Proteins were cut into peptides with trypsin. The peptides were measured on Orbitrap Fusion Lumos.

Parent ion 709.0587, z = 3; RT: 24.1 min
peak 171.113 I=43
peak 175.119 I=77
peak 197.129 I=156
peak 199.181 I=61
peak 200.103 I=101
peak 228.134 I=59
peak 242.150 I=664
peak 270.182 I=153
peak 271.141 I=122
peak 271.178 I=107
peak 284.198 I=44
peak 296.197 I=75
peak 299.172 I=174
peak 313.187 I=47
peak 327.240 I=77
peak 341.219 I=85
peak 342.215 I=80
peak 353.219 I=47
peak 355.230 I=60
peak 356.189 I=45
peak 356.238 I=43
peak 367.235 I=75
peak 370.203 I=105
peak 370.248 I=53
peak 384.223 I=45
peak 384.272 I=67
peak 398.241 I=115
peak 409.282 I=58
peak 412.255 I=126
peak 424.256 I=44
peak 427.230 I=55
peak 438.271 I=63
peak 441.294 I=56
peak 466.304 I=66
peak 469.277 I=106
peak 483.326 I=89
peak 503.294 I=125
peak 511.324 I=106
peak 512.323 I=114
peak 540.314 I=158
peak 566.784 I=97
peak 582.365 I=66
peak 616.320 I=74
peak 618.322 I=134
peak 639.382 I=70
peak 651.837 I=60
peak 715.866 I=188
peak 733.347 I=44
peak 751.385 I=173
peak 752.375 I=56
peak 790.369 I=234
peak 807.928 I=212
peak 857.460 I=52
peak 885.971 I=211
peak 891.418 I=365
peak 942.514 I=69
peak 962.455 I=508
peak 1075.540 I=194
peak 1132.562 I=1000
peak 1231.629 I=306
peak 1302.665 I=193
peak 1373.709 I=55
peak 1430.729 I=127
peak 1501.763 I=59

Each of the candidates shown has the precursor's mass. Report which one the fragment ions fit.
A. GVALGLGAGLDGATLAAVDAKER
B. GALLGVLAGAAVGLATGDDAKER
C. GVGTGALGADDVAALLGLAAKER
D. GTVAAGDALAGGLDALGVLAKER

B, sequence GALLGVLAGAAVGLATGDDAKER. Matched b and y fragment ions: 9 for A, 26 for B, 2 for C and 2 for D.

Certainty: 99%
Assigned peaks: 1132.562: y11; 242.150: b3; 962.455: y9; 891.418: y8; 1231.629: y12; 790.369: y7; 807.928: y17++; 885.971: y19++; 1075.540: y10; 1302.665: y13; 715.866: y15++; 299.172: internal GAAV; 751.385: y16++; 270.182: internal LGV; 618.322: y5; 1430.729: y15; 412.255: b5; 503.294: y4; 271.141: internal AGAA; 511.324: b6; 200.103: internal AGA; 566.784: y11++; 483.326: a6; 341.219: internal GVLA; 175.119: y1; 616.320: y12++; 942.514: y20++; 651.837: y13++; 228.134: internal AVG; 1501.763: y16; 1373.709: y14; 857.460: y18++; 313.187: internal LAGA; 733.347: y6; 284.198: internal LLG; 171.113: internal LG